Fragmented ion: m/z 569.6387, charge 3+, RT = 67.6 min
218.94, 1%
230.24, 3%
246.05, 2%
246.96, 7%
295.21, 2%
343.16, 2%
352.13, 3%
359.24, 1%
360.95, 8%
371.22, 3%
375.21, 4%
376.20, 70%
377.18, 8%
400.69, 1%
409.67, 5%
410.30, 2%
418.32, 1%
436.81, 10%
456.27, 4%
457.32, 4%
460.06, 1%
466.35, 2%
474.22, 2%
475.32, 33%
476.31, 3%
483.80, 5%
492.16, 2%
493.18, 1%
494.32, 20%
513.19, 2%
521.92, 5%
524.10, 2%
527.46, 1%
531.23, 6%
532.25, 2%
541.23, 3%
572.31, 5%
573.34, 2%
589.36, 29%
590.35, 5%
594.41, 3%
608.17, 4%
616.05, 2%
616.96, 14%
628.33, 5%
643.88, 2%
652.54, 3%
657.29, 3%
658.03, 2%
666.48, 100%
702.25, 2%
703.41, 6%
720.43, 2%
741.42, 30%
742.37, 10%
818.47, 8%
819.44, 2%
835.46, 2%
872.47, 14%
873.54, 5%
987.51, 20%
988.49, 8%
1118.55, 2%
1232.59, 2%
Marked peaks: 666.48 b9++, 376.20 y1, 475.32 y2, 741.42 b4, 589.36 y3, 494.32 b6++, 987.51 b6, 616.96 b8++, 872.47 b5, 436.81 b5++, 742.37 b4 13C, 988.49 b6 13C, 377.18 y1 13C, 818.47 y5-NH3, 531.23 b2, 703.41 y4-NH3, 590.35 y3 13C, 572.31 y3-NH3, 873.54 b5 13C, 628.33 b3, 483.80 y6++, 457.32 y2-H2O, 476.31 y2 13C, 657.29 b9-H2O++, 835.46 y5, 819.44 y5-NH3 13C, 295.21 y3++, 513.19 b2-H2O, 573.34 y3-NH3 13C, 720.43 y4, 532.25 b2 13C, 1232.59 b8, 1118.55 b7
ID: [+229.1629]-WDPLMDMNVK[+229.1629] (0.99)
Mods: a TMT 6/10/11-plex tag on the N-terminus and a TMT 6/10/11-plex tag on K10
Molecular formula: C71[13C]8H125N15[15N]2O20S2
Calculated monoisotopic mass: 1705.8937 Da
Precursor error: +0.3 ppm
Share of listed intensity explained: 84%
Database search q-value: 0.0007
Protein: Uncharacterized protein (PECAL_3P26160, A0A8J2WXN3)
Taxon: Pelagomonas calceolata

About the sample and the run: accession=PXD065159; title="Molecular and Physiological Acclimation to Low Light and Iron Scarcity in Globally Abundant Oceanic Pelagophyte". The sample originates from Pelagomonas calceolata. The sample: strain: CCMP1756; material: cells; medium: Aquil synthetic seawater; mixed conditions: iron replete, deplete and resupply at high and low light, day and night, plus pooled reference; fraction: 3. enzyme=trypsin. Measured on LTQ Orbitrap Velos (CID). The fragment scans are low resolution (about ±0.5 m/z).